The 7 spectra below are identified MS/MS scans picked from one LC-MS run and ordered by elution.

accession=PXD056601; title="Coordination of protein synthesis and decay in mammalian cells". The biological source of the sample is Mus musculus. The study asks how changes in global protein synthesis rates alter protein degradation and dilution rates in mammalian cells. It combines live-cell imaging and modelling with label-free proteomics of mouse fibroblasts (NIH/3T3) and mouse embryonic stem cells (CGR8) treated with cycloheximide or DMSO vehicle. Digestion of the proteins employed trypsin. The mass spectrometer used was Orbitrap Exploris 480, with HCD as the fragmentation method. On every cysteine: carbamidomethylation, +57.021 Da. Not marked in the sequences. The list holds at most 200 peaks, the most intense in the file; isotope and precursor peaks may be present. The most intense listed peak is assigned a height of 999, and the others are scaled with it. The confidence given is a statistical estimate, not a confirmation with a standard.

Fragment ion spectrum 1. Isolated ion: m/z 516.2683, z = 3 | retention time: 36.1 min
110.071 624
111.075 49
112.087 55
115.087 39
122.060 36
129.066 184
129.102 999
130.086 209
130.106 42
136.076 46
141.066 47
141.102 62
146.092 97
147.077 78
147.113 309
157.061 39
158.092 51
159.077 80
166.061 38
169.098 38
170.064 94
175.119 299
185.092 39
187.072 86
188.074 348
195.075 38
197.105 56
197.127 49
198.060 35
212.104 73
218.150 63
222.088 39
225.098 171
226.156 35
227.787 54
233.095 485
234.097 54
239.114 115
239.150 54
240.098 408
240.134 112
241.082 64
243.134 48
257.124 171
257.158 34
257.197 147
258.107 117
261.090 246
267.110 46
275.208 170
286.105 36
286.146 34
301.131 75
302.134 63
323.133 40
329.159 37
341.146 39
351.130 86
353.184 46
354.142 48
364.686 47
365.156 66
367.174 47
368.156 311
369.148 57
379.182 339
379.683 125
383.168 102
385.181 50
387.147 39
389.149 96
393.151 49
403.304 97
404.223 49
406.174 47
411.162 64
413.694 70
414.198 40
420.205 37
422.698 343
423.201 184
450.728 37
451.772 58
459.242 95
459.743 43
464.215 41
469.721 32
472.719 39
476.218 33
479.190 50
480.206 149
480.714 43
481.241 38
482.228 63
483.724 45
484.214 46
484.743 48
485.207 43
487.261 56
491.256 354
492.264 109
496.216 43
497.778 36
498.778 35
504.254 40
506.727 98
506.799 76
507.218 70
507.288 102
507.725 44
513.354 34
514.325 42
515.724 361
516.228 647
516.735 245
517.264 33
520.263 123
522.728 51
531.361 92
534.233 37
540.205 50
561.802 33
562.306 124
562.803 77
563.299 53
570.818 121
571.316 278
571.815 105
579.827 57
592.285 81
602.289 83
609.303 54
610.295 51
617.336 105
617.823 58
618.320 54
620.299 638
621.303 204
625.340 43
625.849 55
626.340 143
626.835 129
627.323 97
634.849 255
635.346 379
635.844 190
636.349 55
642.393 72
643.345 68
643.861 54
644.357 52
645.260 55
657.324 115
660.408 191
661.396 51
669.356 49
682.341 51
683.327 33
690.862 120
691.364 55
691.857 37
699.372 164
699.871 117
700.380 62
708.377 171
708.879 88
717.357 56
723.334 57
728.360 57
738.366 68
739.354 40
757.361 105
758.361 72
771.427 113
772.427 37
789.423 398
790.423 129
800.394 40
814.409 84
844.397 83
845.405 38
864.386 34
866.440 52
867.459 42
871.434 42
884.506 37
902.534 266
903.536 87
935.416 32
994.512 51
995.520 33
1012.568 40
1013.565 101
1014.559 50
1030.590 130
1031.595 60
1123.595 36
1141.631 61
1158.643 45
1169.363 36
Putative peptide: MEQQQLEEQKKK
Match confidence: very strong
PTMs: none
Monoisotopic mass: 1545.7821 Da
Share of listed intensity explained: 31%
Observed mass: 1545.783 Da
What each peak is:
y1-H2O: 129.10
y1-NH3: 130.09
y1-H2O iso1: 130.11
y1: 147.11
a2: 233.10
a2 iso1: 234.10
y2-H2O: 257.20
b2: 261.09
y2: 275.21
int(QQQ): 385.18
b3: 389.15
y3: 403.30
y7++: 451.77
y8-H2O++: 506.80
y8-NH3++: 507.29
y4-H2O: 513.35
y4: 531.36
y9-H2O++: 570.82
y9-NH3++: 571.32
y9-NH3++ iso1: 571.82
y9++: 579.83
y10-H2O++: 634.85
y10-NH3++: 635.35
y10-NH3++ iso1: 635.84
y10-NH3++ iso2: 636.35
y5-H2O: 642.39
y10++: 643.86
y10++ iso1: 644.36
b5: 645.26
y5: 660.41
y11-H2O++: 699.37
y11-H2O++ iso1: 699.87
y11++: 708.38
y11++ iso1: 708.88
y6-H2O: 771.43
y6-H2O iso1: 772.43
y7: 902.53
y7 iso1: 903.54
y8-H2O: 1012.57
y8-NH3: 1013.57
y8: 1030.59
y8 iso1: 1031.60
y9-NH3: 1141.63
y9: 1158.64

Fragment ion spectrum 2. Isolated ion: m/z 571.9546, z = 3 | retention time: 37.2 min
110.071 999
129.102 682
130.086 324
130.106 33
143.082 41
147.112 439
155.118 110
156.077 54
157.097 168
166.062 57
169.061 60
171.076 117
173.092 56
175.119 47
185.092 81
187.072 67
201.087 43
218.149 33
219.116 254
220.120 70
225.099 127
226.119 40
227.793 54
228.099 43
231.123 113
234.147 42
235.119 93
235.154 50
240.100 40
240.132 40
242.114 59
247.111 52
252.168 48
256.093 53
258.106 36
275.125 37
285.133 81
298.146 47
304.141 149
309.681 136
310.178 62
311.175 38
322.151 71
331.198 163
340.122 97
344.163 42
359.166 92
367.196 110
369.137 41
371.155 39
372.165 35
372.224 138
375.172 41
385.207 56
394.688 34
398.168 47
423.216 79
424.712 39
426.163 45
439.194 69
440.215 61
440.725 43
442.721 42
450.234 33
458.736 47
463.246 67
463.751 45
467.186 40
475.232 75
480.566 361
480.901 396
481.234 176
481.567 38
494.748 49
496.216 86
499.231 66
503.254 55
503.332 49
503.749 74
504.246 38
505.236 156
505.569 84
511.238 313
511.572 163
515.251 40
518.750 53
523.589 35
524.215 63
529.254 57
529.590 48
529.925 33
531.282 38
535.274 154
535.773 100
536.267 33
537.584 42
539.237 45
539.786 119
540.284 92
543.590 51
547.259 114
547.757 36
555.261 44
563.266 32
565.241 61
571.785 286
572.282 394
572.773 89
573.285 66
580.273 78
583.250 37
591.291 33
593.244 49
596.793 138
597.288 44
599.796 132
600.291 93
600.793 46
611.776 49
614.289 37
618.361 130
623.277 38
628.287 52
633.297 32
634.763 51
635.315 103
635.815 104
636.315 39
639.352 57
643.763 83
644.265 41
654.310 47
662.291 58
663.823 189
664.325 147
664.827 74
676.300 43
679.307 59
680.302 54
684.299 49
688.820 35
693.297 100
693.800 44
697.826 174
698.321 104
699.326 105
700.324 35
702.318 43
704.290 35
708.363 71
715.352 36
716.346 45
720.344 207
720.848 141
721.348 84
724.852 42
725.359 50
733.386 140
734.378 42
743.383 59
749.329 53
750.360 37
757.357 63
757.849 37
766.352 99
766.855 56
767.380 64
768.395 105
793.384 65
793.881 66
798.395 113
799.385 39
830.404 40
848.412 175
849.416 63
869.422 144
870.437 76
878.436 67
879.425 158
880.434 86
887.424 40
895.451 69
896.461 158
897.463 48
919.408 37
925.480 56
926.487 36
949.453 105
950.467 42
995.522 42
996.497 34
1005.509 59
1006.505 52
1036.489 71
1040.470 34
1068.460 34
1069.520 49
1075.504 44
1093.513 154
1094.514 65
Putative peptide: KHEEAIHAVACHPSK
Match confidence: very strong
PTMs: only the fixed ones
Monoisotopic mass: 1712.8417 Da
Share of listed intensity explained: 25%
Observed mass: 1712.842 Da
What each peak is:
immonium H: 110.07
y1-H2O: 129.10
y1-NH3: 130.09
y1-H2O iso1: 130.11
y1: 147.11
y3-H2O++: 157.10
y4-NH3++: 226.12
y2: 234.15
b5++: 298.15
y3: 331.20
int(ACH): 369.14
b7++: 423.22
b8++: 458.74
int(HEEA): 467.19
y9-H2O++: 494.75
y9++: 503.75
y9++ iso1: 504.25
y14+++: 529.25
y14+++ iso1: 529.59
y14+++ iso2: 529.93
b10-NH3++: 535.27
b10-NH3++ iso1: 535.77
y5: 628.29
y6: 699.33
y6 iso1: 700.32
b6: 708.36
y13-NH3++: 716.35
y13++: 724.85
y13++ iso1: 725.36
y14++: 793.38
y14++ iso1: 793.88
y7: 798.40
y8: 869.42
Apparently also in the isolation window: SPHSDVGSTDDDRTVK (3+, m/z 572.60): b2 185.09, b3 322.15, y4 503.33, y5 618.36, b6 623.28, b7 680.30, y6 733.39, y7 848.41, y8 949.45, y9 1036.49, y10 1093.51

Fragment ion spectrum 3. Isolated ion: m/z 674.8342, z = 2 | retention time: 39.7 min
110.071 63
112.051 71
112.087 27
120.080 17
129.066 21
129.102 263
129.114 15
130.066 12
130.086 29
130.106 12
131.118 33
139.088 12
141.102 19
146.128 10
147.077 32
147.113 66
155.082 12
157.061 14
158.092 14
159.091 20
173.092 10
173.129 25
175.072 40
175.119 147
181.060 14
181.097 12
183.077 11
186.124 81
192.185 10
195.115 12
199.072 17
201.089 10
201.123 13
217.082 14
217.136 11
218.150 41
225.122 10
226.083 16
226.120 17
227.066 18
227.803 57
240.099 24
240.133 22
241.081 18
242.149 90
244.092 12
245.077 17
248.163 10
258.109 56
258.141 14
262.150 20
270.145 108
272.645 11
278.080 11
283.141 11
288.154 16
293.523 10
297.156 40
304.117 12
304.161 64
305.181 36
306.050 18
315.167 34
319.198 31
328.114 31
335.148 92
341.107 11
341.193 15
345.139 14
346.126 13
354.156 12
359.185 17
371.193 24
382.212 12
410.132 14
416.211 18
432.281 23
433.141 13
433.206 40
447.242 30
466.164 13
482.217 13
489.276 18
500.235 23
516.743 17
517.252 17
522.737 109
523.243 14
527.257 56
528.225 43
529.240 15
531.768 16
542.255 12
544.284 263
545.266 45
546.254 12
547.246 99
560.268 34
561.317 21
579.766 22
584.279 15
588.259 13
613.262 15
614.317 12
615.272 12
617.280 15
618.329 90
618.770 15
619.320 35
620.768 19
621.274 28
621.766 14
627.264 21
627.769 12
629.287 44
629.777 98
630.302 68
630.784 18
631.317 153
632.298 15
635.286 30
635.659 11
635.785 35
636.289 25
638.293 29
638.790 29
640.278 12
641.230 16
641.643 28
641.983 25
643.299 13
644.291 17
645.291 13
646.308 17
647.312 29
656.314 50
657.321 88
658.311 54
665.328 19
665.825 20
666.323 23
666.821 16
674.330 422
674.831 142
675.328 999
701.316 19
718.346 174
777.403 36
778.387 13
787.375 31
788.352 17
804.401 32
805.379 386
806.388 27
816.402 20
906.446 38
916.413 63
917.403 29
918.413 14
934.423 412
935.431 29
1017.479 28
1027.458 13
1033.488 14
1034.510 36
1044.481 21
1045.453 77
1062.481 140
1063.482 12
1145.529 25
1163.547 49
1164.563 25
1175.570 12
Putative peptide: GKEQESEELTAK
Match confidence: strong
PTMs: none
Monoisotopic mass: 1347.6518 Da
Share of listed intensity explained: 14%
Observed mass: 1347.654 Da
What each peak is:
y1-H2O: 129.10
y1-NH3: 130.09
y1: 147.11
b2: 186.12
y2-NH3: 201.12
y2: 218.15
b3-H2O: 297.16
b3: 315.17
y3: 319.20
y4: 432.28
y5: 561.32
p-H2O++: 665.83
p-NH3++: 666.32
p-NH3++ iso1: 666.82
p++: 674.83
y7: 777.40
b7: 788.35
y8: 906.45
b8: 917.40
b8 iso1: 918.41
y9-NH3: 1017.48
y9: 1034.51
y10-H2O: 1145.53
y10: 1163.55
Apparently also in the isolation window: SSLQESSSPGQSR (2+, m/z 675.32): b2 175.07, y1 175.12, y2 262.15, b3 288.15, y5 544.28, y6 631.32, y7 718.35, y8 805.38, y9 934.42, y10 1062.48, y11 1175.57

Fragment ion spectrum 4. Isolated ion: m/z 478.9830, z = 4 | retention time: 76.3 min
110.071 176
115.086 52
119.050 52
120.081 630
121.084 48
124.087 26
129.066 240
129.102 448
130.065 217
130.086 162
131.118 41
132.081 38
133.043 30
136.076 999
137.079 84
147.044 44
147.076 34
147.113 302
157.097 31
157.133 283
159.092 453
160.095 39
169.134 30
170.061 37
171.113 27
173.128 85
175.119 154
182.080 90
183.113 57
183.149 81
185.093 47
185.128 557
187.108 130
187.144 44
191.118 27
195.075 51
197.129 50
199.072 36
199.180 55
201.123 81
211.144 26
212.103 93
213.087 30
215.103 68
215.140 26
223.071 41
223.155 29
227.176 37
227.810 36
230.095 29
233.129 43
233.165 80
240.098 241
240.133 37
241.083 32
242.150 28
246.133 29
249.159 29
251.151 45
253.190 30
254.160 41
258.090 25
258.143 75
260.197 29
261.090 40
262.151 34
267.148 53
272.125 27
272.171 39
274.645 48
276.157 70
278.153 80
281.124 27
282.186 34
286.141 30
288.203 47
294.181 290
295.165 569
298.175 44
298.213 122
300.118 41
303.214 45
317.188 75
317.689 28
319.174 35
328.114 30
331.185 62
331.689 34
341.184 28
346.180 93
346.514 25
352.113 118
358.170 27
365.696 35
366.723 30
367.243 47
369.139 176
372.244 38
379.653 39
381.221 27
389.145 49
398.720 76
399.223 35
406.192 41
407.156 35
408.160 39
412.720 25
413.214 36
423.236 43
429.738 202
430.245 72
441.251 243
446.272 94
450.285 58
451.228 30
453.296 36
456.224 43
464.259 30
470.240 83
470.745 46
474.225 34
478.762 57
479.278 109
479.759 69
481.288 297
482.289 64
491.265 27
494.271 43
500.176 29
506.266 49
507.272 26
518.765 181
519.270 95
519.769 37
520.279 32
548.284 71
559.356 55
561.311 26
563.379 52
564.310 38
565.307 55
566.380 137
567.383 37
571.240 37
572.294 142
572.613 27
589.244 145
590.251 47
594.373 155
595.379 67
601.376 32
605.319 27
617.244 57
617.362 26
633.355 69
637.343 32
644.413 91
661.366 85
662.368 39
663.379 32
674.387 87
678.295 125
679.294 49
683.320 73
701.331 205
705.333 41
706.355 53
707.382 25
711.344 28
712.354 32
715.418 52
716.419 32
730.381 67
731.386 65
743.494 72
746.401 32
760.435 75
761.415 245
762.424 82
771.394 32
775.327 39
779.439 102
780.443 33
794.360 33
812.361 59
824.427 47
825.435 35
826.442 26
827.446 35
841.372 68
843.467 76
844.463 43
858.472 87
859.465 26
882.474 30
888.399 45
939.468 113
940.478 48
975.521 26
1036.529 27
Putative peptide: FLKGDGSGDPCTDLFKR
Match confidence: strong
PTMs: only the fixed ones
Monoisotopic mass: 1911.9149 Da
Share of listed intensity explained: 14%
Observed mass: 1911.903 Da
What each peak is:
immonium F: 120.08
immonium F iso1: 121.08
immonium C(cam): 133.04
y1: 175.12
a2: 233.17
y4++: 282.19
y2: 303.21
y5-NH3++: 331.19
y5-NH3++ iso1: 331.69
y8+++: 346.18
y8+++ iso1: 346.51
y6-H2O++: 381.22
b4: 446.27
y3: 450.29
y7++: 470.24
y7++ iso1: 470.75
y8++: 518.77
y8++ iso1: 519.27
y8++ iso2: 519.77
y5-NH3: 661.37
y5-NH3 iso1: 662.37
y6: 779.44
y6 iso1: 780.44
y7: 939.47
y7 iso1: 940.48
y8: 1036.53

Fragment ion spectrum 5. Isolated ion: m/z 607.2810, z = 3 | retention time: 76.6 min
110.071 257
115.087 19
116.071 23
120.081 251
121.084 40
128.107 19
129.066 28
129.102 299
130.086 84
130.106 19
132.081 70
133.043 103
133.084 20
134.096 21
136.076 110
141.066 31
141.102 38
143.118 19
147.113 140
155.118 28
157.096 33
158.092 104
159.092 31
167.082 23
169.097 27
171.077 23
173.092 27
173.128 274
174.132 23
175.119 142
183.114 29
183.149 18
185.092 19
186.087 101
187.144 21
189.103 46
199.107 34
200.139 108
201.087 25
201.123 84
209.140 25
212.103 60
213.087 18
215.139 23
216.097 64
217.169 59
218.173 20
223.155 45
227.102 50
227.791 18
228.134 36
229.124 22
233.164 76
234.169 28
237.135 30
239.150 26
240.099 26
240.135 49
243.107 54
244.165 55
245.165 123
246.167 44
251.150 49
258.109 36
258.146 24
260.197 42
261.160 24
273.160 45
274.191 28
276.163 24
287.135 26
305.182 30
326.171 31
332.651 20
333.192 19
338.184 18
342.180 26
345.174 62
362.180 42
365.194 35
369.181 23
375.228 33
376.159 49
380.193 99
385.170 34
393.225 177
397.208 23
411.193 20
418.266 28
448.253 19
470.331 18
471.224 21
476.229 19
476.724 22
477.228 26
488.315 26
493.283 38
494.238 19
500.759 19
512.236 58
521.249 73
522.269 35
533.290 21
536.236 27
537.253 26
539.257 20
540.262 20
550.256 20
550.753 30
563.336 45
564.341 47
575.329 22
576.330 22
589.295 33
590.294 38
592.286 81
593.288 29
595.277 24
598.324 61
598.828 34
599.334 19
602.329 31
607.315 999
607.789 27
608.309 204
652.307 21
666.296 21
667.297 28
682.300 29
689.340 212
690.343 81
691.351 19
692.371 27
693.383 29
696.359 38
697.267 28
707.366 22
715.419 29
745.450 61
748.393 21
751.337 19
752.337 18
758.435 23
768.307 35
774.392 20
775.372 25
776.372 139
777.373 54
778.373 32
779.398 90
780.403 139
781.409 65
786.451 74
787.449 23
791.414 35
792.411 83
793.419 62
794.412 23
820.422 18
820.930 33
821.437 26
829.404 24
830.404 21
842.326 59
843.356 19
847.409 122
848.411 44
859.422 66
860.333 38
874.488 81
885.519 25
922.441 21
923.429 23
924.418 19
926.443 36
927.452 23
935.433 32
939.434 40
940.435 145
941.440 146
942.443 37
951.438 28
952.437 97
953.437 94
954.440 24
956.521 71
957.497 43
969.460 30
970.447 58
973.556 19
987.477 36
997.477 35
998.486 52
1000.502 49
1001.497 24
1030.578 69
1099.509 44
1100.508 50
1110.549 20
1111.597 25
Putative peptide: PEVADTCSLASPASVCR
Match confidence: very strong
PTMs: only the fixed ones
Monoisotopic mass: 1818.8240 Da
Share of listed intensity explained: 15%
Observed mass: 1818.821 Da
What each peak is:
immonium C(cam): 133.04
y1-NH3: 158.09
y1: 175.12
a2: 199.11
b2: 227.10
b3: 326.17
y6++: 345.17
b4: 397.21
b5: 512.24
y4: 521.25
y5: 592.29
y5 iso1: 593.29
b6-H2O: 595.28
y6: 689.34
y6 iso1: 690.34
y6 iso2: 691.35
y7: 776.37
y7 iso1: 777.37
y7 iso2: 778.37
y8-H2O: 829.40
y8-H2O iso1: 830.40
y8: 847.41
y8 iso1: 848.41

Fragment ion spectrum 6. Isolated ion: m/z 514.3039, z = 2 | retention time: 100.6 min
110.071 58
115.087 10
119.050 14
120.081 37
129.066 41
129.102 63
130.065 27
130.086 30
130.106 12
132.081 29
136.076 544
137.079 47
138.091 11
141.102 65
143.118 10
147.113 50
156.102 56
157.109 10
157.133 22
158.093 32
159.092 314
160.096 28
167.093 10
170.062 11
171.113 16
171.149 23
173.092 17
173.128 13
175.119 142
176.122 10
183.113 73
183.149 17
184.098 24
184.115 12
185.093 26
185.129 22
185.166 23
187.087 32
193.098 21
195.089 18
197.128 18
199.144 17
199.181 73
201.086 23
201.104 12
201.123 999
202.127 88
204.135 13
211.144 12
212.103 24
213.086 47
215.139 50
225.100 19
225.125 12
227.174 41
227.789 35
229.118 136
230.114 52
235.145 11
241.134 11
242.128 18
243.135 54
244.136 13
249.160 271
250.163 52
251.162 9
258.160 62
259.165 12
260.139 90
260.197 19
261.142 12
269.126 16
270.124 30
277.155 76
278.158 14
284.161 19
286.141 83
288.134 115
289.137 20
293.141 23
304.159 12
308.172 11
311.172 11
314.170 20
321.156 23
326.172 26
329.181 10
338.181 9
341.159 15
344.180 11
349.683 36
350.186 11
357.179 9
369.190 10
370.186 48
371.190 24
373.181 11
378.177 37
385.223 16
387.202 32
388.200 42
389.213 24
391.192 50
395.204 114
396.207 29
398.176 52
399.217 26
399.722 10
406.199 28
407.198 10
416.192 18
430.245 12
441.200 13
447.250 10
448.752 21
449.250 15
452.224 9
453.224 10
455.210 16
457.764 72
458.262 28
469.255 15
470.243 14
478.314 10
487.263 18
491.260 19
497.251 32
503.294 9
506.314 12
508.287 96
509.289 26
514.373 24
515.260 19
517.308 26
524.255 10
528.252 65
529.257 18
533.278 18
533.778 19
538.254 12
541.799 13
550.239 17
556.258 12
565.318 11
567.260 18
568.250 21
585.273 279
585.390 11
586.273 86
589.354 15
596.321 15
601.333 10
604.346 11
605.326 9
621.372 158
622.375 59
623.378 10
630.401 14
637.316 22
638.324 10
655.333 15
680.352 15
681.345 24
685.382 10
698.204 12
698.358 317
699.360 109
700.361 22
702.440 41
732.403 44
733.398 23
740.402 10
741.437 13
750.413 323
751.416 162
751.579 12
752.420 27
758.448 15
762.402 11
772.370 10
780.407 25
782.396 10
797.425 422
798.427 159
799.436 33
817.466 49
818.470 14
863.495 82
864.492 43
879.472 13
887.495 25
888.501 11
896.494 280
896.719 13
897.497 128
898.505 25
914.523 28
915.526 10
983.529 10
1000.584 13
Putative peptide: LPDLETVIK
Match confidence: strong
PTMs: none
Monoisotopic mass: 1026.5961 Da
Share of listed intensity explained: 6%
Observed mass: 1026.593 Da
What each peak is:
y1-H2O: 129.10
y1-NH3: 130.09
y1-H2O iso1: 130.11
y1: 147.11
a2: 183.15
b2: 211.14
y2: 260.20
b3: 326.17
y8++: 457.76
y8++ iso1: 458.26
y5: 589.35
y6: 702.44
y7: 817.47
y7 iso1: 818.47
b8-H2O: 863.50
b8-H2O iso1: 864.49
y8: 914.52
y8 iso1: 915.53
Apparently also in the isolation window: DLGATWVVLGHSER (3+, m/z 513.93): y1 175.12, b2 229.12, b3 286.14, y2 304.16, b4 357.18, y3 391.19, y4 528.25, y5 585.27, y6 698.36, y7 797.43, y8 896.49

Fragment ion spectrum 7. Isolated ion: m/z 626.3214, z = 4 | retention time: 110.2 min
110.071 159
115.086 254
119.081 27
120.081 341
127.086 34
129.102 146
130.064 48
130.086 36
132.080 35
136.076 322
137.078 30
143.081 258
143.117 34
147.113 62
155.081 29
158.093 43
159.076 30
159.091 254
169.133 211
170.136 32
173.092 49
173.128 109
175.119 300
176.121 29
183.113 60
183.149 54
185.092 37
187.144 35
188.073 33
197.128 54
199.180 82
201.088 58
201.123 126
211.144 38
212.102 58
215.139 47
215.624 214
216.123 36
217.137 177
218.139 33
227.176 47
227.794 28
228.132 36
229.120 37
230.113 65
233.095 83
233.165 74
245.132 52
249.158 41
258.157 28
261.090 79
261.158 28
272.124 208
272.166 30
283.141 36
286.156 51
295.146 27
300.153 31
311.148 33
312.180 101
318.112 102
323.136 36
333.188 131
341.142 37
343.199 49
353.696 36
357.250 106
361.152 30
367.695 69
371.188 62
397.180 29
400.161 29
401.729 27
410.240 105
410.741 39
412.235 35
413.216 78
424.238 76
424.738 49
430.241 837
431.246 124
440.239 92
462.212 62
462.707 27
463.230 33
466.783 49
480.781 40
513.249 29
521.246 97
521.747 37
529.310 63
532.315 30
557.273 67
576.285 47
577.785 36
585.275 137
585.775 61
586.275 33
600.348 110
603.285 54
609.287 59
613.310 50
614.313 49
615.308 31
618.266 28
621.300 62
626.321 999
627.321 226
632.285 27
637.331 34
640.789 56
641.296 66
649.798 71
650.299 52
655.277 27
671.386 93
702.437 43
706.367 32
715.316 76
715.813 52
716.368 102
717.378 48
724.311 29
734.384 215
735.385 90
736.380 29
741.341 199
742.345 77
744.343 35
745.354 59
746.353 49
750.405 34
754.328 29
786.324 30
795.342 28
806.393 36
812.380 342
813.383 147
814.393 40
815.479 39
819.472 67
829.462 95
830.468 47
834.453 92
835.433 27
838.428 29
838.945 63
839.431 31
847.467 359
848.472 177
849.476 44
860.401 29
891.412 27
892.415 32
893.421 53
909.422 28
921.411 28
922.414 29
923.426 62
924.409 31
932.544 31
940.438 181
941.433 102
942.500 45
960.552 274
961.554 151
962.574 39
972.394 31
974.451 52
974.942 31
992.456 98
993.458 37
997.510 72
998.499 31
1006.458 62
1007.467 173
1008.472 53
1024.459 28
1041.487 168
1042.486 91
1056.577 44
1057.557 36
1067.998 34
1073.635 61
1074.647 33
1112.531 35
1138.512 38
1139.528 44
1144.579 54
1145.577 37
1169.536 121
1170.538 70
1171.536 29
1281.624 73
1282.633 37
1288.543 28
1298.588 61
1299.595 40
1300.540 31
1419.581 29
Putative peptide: IPLDHGTLLIMEGATQADWQHR
Match confidence: very strong
PTMs: none
Monoisotopic mass: 2501.2485 Da
Share of listed intensity explained: 43%
Observed mass: 2501.256 Da
What each peak is:
immonium H: 110.07
y1-NH3: 158.09
immonium W: 159.09
y1: 175.12
y1 iso1: 176.12
a2: 183.15
b2: 211.14
int(GAT-H2O): 212.10
int(GAT): 230.11
y2: 312.18
int(MEG): 318.11
b7++: 367.70
b8++: 424.24
b8++ iso1: 424.74
y3: 440.24
y7-NH3++: 462.21
int(PLDH): 463.23
b9++: 480.78
y8++: 521.25
y8++ iso1: 521.75
y10++: 585.28
y10++ iso1: 585.78
y10++ iso2: 586.28
y4-NH3: 609.29
int(PLDHGT): 621.30
p++++: 626.32
y11-H2O++: 640.79
y11-H2O++ iso1: 641.30
y11++: 649.80
y11++ iso1: 650.30
y12++: 715.32
y12++ iso1: 715.81
b7-H2O: 716.37
y5-NH3: 724.31
b7: 734.38
b7 iso1: 735.39
y5: 741.34
y5 iso1: 742.35
y6: 812.38
y6 iso1: 813.38
y6 iso2: 814.39
a8: 819.47
b8-H2O: 829.46
b8-H2O iso1: 830.47
b8: 847.47
b8 iso1: 848.47
b8 iso2: 849.48
y7: 940.44
y7 iso1: 941.43
b9: 960.55
b9 iso1: 961.55
y8-NH3: 1024.46
y8: 1041.49
y8 iso1: 1042.49
b10: 1073.64
b10 iso1: 1074.65
y9: 1112.53
y10: 1169.54
y10 iso1: 1170.54
y10 iso2: 1171.54
y11: 1298.59
y11 iso1: 1299.60
Apparently also in the isolation window: AAEVWMDEYKHFYYAAVPSAR (4+, m/z 626.80): b2 143.08, b3 272.12, y3 333.19, y4 430.24, y5 529.31, b5 557.27, y6 600.35, y7 671.39, y9 997.51, y10 1144.58